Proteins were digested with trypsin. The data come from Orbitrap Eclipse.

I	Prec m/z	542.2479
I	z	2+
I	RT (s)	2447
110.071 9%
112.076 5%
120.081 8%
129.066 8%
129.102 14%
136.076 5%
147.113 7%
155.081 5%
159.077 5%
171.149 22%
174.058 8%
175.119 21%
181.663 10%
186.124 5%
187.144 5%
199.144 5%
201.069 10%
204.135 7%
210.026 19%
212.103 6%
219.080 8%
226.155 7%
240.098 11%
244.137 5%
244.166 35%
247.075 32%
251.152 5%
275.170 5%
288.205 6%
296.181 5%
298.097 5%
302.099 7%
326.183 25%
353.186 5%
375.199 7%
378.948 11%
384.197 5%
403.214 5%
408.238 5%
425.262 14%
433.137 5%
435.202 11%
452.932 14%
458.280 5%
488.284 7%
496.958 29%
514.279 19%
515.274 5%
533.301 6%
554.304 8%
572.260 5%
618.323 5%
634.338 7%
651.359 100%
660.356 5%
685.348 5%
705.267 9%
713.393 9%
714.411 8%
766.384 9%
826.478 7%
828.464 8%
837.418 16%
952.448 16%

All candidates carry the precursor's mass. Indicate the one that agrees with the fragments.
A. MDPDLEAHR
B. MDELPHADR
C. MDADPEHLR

Final answer: C, MDADPEHLR.

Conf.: very strong
Ions assigned: Imm-H = 110.071; y1 = 175.119; a2 = 219.080; b2 = 247.075; y2 = 288.205; internal-DAD = 302.099; y5++ = 326.183; y3-NH3 = 408.238; y3 = 425.262; b4 = 433.137; y4 = 554.304; y5 = 651.359; y6 = 766.384; y7 = 837.418; y8 = 952.448